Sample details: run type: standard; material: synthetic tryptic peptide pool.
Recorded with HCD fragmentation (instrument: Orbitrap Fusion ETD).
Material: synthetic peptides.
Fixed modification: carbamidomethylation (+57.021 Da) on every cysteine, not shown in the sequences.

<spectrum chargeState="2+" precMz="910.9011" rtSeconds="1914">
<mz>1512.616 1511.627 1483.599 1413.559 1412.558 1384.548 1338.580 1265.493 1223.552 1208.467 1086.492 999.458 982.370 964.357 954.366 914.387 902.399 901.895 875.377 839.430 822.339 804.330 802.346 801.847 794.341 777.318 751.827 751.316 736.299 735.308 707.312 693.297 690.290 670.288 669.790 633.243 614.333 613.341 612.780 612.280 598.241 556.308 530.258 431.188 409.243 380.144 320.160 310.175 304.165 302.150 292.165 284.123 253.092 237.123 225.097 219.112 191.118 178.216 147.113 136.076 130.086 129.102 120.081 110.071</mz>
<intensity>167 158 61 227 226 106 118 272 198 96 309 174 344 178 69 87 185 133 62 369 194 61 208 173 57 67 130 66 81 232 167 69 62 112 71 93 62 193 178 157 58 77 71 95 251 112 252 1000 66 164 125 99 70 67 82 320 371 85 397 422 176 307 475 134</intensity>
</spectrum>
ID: AFTYDHSCPEGFVYK (99%)
Calculated monoisotopic mass: 1819.7876 Da
Share of listed intensity explained: 94%
Backbone bonds with an ion: 13 of 14
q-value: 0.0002
Order not shown by the fragments: P9-E10
Marked peaks:
m/z 110.071: immonium H
m/z 120.081: immonium F
m/z 129.102: y(1)-H2O
m/z 130.086: y(1)-NH3
m/z 136.076: immonium Y
m/z 147.113: y(1)
m/z 191.118: a(2)
m/z 219.112: b(2)
m/z 225.097: internal HS
m/z 253.092: internal DH
m/z 284.123: internal PEG
m/z 292.165: a(3)
m/z 302.150: b(3)-H2O
m/z 304.165: internal GFV
m/z 310.175: y(2)
m/z 320.160: b(3)
m/z 380.144: internal TYD
m/z 409.243: y(3)
m/z 431.188: internal PEGF
m/z 530.258: internal PEGFV
m/z 556.308: y(4)
m/z 598.241: b(5)
m/z 612.280: y(10) 2+
m/z 612.780: y(10) 2+ isotope
m/z 613.341: y(5)
m/z 633.243: b(11) 2+
m/z 669.790: y(11) 2+
m/z 670.288: y(11) 2+ isotope
m/z 707.312: a(6)
m/z 735.308: b(6)
m/z 736.299: b(6) isotope
m/z 751.316: y(12) 2+
m/z 794.341: a(7)
m/z 801.847: y(13) 2+
m/z 802.346: y(13) 2+ isotope
m/z 804.330: b(7)-H2O
m/z 822.339: b(7)
m/z 839.430: y(7)
m/z 875.377: y(14) 2+
m/z 901.895: prec-H2O 2+
m/z 902.399: prec-NH3 2+
m/z 954.366: a(8)
m/z 964.357: b(8)-H2O
m/z 982.370: b(8)
m/z 999.458: y(8)
m/z 1086.492: y(9)
m/z 1208.467: b(10)
m/z 1223.552: y(10)
m/z 1265.493: b(11)
m/z 1338.580: y(11)
m/z 1384.548: a(12)
m/z 1412.558: b(12)
m/z 1413.559: b(12) isotope
m/z 1511.627: b(13)
m/z 1512.616: b(13) isotope